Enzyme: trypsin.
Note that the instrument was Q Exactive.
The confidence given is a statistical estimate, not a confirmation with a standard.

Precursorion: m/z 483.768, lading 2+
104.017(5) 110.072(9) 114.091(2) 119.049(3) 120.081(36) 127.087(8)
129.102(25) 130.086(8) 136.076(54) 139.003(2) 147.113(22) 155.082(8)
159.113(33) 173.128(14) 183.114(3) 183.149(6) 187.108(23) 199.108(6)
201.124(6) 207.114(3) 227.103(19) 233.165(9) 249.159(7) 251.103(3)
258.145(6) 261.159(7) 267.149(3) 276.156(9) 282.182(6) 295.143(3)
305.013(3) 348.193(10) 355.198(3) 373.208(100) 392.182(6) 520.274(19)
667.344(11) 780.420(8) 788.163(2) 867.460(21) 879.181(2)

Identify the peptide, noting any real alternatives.
VSLFFPEK
P(correct): 0.99
Could also be: none close

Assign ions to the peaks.
147.113 = y1 | 276.156 = y2 | 373.208 = y3 | 520.274 = y4 | 667.344 = y5 | 867.460 = y7 | 187.108 = b2 | 129.102 = y1-H2O | 130.086 = y1-NH3 | 258.145 = y2-H2O | 355.198 = y3-H2O | 282.182 = b3-H2O | 159.113 = a2 | 173.128 = internal-SL-CO | 183.114 = internal-SL-H2O | 199.108 = internal-PE-CO | 201.124 = internal-SL | 227.103 = internal-PE | 233.165 = internal-LF-CO | 261.159 = internal-LF | 267.149 = internal-FF-CO | 295.143 = internal-FF | 348.193 = internal-SLF | 120.081 = immonium F